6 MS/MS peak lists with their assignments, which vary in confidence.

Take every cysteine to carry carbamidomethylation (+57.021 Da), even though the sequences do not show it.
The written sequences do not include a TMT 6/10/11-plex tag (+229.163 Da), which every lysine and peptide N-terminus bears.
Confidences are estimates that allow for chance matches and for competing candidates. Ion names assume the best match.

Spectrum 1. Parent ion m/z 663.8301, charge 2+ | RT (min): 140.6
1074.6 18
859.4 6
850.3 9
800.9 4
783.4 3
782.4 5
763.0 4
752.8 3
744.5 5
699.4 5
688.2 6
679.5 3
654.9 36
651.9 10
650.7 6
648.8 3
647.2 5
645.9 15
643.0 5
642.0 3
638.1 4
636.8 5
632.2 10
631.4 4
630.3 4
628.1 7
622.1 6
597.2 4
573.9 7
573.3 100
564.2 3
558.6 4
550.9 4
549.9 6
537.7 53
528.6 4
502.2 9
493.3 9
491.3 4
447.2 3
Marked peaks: 699.4 [b4], 859.4 [b5 +C], 1074.6 [b8 +SGA], 654.9 [precursor-H2O^2+]
Putative peptide: VEQLCSGAAY (75%) or another sequence or form (25%)

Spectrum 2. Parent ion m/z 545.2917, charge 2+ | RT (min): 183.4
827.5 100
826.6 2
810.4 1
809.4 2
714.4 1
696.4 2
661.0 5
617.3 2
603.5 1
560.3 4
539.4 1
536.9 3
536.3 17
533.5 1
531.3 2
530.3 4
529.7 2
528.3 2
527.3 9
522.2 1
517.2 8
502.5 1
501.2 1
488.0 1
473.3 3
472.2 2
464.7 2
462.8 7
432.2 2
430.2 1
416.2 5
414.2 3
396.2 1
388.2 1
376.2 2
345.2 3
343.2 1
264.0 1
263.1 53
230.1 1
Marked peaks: 263.1 [y2 +PF], 473.3 [y4 +PL], 530.3 [y5 +G], 345.2 [b1 +D], 432.2 [b2 +S], 560.3 [b3 +Q], 827.5 [b6 +GPL], 414.2 [b2-H2O], 696.4 [b5-H2O], 536.3 [precursor-H2O^2+], 531.3 [y5 M+1]
Putative peptide: DSQGPLPF (99%)

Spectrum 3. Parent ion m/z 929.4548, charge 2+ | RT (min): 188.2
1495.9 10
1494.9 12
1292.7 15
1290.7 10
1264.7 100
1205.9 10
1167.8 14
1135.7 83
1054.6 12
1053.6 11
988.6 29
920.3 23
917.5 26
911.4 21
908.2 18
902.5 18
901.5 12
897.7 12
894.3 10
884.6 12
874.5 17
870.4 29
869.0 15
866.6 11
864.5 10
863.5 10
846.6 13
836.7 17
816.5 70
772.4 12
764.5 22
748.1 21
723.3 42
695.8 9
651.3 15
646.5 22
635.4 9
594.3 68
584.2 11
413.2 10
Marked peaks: 594.3 [y5], 723.3 [y6 +E], 870.4 [y7 +F], 846.6 [b7], 917.5 [b8 +A], 988.6 [b9 +A], 1135.7 [b10 +F], 1264.7 [b11 +E], 413.2 [b2-H2O]
Putative peptide: NSVTGGTAAFEPSLDY (90%)

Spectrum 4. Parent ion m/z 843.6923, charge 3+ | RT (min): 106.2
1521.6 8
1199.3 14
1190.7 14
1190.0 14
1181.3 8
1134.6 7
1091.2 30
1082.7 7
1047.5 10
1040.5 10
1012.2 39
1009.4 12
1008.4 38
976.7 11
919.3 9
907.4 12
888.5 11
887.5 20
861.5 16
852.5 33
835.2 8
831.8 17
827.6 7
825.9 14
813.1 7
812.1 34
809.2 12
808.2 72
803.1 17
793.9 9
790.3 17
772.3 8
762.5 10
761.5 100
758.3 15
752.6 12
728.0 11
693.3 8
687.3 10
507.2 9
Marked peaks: 507.2 [y5], 693.3 [y7 +DA], 808.2 [y8 +D], 907.4 [y9 +V], 1008.4 [y10 +T], 687.3 [b5], 758.3 [b6 +A], 887.5 [b7 +E], 1047.5 [b8 +C], 1521.6 [b12], 761.5 [b12^2+], 812.1 [b13^2+ +T], 861.5 [b14^2+ +V], 919.3 [b15^2+ +D], 976.7 [b16^2+ +D], 1012.2 [b17^2+ +A], 1040.5 [b18^2+ +G], 1091.2 [b19^2+ +T], 1199.3 [b21^2+ +SE], 790.3 [y8-H2O], 752.6 [b12-H2O^2+], 803.1 [b13-H2O^2+], 852.5 [b14-H2O^2+], 1190.0 [b21-H2O^2+], 809.2 [y8 M+1], 888.5 [b7 M+1], 1009.4 [y10 M+1]
Putative peptide: NSAGQAECSCQVTVDDAGTSEN (90%)

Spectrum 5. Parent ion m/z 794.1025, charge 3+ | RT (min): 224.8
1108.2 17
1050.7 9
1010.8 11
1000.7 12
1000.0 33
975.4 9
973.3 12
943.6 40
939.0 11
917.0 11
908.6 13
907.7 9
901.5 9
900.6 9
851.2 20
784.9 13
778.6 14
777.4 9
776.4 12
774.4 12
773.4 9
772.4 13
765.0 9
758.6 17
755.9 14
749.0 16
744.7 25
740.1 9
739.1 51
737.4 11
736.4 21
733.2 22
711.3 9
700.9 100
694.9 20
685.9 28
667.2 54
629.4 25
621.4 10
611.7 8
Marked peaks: 772.4 [b5], 900.6 [b6 +Q], 621.4 [b9^2+ +IDL], 685.9 [b10^2+ +E], 736.4 [b11^2+ +T], 765.0 [b12^2+ +G], 943.6 [b13^2+ +K], 1000.0 [b14^2+ +I], 1050.7 [b15^2+ +T], 1108.2 [b16^2+ +D]
Putative peptide: VNDTIQIDLETGKITDF (90%)

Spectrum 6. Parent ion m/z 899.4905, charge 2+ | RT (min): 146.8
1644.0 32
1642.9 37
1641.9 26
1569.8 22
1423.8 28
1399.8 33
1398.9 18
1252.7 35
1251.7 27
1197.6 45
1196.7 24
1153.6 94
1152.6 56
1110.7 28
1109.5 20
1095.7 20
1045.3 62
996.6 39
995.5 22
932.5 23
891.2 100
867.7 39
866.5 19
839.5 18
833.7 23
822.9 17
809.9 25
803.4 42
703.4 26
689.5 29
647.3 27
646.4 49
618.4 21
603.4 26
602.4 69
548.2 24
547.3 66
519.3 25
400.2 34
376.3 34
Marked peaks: 376.3 [y1 +K], 602.4 [y3 +PE], 689.5 [y4 +S], 803.4 [y5 +N], 932.5 [y6 +E], 1095.7 [y7 +Y], 1152.6 [y8 +G], 1251.7 [y9 +V], 1398.9 [y10 +F], 400.2 [b2 +GL], 547.3 [b3 +F], 646.4 [b4 +V], 703.4 [b5 +G], 866.5 [b6 +Y], 995.5 [b7 +E], 1109.5 [b8 +N], 1196.7 [b9 +S], 519.3 [a3], 618.4 [a4], 548.2 [b3 M+1], 603.4 [y3 M+1]
Putative peptide: GLFVGYENSPEK (99%)

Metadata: Sample from Rattus norvegicus. Proteins were proteolysed with trypsin. Fragmentation was carried out by CID, with Orbitrap Fusion Lumos as the instrument. Fragments were measured at unit resolution, so match them within 0.5 m/z.